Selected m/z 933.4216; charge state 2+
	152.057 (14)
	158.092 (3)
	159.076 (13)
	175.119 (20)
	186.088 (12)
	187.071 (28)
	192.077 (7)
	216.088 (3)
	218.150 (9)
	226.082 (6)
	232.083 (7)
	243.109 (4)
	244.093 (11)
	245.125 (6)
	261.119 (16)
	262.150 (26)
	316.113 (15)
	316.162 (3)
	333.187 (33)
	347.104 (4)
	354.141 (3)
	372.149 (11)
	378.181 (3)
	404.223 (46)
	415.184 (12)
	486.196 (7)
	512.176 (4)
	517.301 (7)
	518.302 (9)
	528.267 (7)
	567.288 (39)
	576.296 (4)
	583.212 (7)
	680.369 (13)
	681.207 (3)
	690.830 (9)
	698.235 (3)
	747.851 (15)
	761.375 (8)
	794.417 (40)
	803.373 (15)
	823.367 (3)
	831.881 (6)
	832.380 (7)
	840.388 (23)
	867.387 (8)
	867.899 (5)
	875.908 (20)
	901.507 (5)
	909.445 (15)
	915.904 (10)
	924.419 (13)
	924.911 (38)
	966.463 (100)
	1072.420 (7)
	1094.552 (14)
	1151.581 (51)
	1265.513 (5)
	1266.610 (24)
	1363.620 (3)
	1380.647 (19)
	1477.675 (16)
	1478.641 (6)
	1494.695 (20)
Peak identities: 158.092 y1-17, 159.076 a2, 175.119 y1, 186.088 internal GQ, 187.071 b2, 226.082 b3-18, 243.109 internal QN, 244.093 b3, 245.125 y2-17, 262.150 y2, 316.162 y3-17, 333.187 y3, 354.141 b4-18, 372.149 b4, 404.223 y4, 486.196 b5, 567.288 y5, 576.296 y11^2, 583.212 b6-17, 680.369 y6, 690.830 y13^2, 698.235 b7-17, 747.851 y14^2, 794.417 y7, 803.373 y15-17^2, 831.881 y16-17^2, 832.380 y16-17^2 M+1, 840.388 y16^2, 867.387 y17-17^2, 875.908 y17^2, 909.445 y8, 924.419 prec-18^2, 924.911 prec-17^2, 966.463 y9, 1072.420 b11, 1094.552 y10, 1151.581 y11, 1266.610 y12, 1363.620 y13-17, 1380.647 y13, 1477.675 y14-17, 1494.695 y14
Top candidate: DAGQNNDGKGDNLYAASR (prob. 99%)
Mods: none; Elemental formula: C74H116N26O31; Precursor error: -0.7 ppm; Cleavages seen: 17 of 17; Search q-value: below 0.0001; Protein: Quinoprotein ethanol dehydrogenase (SPO1508, Q5LTA6); Protein positions: 298-315; Neutral mass: 1864.829 Da; Order not fixed by the main ion series: none

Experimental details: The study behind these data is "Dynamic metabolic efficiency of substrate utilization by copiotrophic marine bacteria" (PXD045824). Species listed for the study: Alteromonas macleodii and Ruegeria pomeroyi DSS-3. Sample conditions: strain: DSS-3; material: cells; medium: glucose + acetate. The peptides result from digestion with trypsin. These spectra were measured on Orbitrap Fusion.